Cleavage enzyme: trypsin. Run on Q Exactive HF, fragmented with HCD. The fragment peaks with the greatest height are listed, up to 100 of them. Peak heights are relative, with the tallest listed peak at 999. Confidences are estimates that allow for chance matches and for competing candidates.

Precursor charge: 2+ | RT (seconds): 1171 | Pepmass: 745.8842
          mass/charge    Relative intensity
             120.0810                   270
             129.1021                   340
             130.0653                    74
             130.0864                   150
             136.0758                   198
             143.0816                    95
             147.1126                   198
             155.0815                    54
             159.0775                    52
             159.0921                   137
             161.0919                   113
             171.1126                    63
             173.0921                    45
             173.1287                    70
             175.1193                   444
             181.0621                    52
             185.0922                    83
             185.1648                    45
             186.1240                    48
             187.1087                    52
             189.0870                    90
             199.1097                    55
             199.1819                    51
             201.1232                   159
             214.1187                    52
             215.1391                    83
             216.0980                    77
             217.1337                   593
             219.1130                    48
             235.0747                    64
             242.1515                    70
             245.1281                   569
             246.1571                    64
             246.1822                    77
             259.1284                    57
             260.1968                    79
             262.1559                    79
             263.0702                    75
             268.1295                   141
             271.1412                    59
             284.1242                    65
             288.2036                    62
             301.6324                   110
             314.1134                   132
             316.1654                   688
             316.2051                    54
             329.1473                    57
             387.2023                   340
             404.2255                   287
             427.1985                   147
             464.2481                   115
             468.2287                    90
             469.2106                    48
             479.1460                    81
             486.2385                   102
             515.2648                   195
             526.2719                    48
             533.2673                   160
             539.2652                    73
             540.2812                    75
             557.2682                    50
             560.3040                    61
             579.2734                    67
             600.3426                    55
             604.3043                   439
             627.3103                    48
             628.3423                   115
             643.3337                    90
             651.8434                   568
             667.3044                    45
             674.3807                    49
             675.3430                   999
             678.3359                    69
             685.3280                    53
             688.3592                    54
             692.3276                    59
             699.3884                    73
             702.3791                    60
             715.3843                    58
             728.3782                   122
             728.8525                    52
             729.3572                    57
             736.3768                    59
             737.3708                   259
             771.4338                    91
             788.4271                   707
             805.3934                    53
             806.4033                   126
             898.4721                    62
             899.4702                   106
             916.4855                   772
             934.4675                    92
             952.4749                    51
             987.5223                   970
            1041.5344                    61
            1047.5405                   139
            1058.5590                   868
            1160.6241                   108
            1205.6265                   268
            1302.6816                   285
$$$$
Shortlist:
* STPFAAQLAAESAAR [very strong]
Formula: C64H103N19O22
Mass error: +0.9 ppm
Share of listed intensity explained: 68%
Bond coverage: 12 of 14
Residues whose order the peaks leave open: S1-T2, S12-A13
Assignments:
120.0810 imm. F
143.0816 int AA
159.0775 int SA
161.0919 a2
171.1126 int TP-CO
175.1193 y1
189.0870 b2
199.1097 int TP
217.1337 int PF-CO
219.1130 int FA
242.1515 int QL
245.1281 int PF
246.1571 y2
268.1295 b3-H2O
271.1412 int AAQ
316.1654 int PFA
387.2023 y4-NH3
404.2255 y4
486.2385 b5-H2O
515.2648 int PFAAQ
533.2673 y5
557.2682 b6-H2O
604.3043 y6
628.3423 int PFAAQL
643.3337 y13-NH3 2+
651.8434 y13 2+
675.3430 y7
685.3280 b7-H2O
737.3708 parent-NH3 2+
788.4271 y8
898.4721 y9-H2O
916.4855 y9
987.5223 y10
1041.5344 y11-NH3
1058.5590 y11
1205.6265 y12
1302.6816 y13